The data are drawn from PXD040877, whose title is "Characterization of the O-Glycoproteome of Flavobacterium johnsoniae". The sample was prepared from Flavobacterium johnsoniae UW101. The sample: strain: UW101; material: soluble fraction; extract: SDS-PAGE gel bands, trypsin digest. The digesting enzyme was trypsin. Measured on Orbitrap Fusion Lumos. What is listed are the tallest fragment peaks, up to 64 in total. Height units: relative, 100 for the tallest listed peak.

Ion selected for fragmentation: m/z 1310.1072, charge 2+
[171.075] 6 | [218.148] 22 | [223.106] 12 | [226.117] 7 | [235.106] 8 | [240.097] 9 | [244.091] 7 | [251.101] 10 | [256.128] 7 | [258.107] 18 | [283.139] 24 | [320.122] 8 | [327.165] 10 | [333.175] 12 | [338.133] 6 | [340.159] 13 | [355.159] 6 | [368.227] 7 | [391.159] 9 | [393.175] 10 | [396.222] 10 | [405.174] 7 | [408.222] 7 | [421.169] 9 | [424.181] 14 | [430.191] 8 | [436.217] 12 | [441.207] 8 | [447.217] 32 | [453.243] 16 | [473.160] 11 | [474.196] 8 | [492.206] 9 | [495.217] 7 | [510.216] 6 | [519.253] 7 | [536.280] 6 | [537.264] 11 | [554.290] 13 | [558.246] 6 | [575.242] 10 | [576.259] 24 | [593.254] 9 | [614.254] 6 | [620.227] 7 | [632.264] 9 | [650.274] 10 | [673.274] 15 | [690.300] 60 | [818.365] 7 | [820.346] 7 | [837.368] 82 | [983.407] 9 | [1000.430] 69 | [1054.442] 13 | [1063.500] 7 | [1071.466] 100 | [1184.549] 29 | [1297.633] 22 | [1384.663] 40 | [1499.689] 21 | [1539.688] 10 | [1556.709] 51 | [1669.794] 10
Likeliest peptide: TSSYATGPANLGN[+0.9840]SLIAYFNENDAK, 99%
Formula: C114H171N29O42
Error: -5.3 ppm
Share of listed intensity explained: 85%
Protein match: Dipeptidyl-peptidase (Fjoh_0416, A5FMW8)
Residues: 397-421
Neutral mass: 2618.200 Da
Matched peaks: 171.08 = b2-H2O | 218.15 = y2 | 223.11 = int(SY-CO) | 226.12 = int(GPA) | 235.11 = int(YA) | 244.09 = int(NE) | 251.10 = int(SY) | 256.13 = int(TGP) | 258.11 = b3-H2O | 283.14 = int(PAN) | 320.12 = int(SSY-H2O) | 327.17 = int(ATGP) | 333.18 = y3 | 338.13 = int(SSY) | 340.16 = int(GPAN) | 391.16 = int(FNE) | 393.18 = int(YATG) | 396.22 = int(PANL) | 421.17 = b4-H2O | 430.19 = y4-NH3 | 447.22 = y4 | 453.24 = int(PANLG) | 473.16 = int(NEND) | 492.21 = b5-H2O | 510.22 = b5 | 558.25 = y5-H2O | 576.26 = y5 | 593.25 = b6-H2O | 650.27 = b7-H2O | 673.27 = y6-NH3 | 690.30 = y6 | 818.37 = b9-H2O | 820.35 = y7-NH3 | 837.37 = y7 | 983.41 = y8-NH3 | 1000.43 = y8 | 1054.44 = y9-NH3 | 1063.50 = b11 | 1071.47 = y9 | 1184.55 = y10 | 1297.63 = y11 | 1384.66 = y12 | 1499.69 = y13 | 1539.69 = y14-NH3 | 1556.71 = y14 | 1669.79 = y15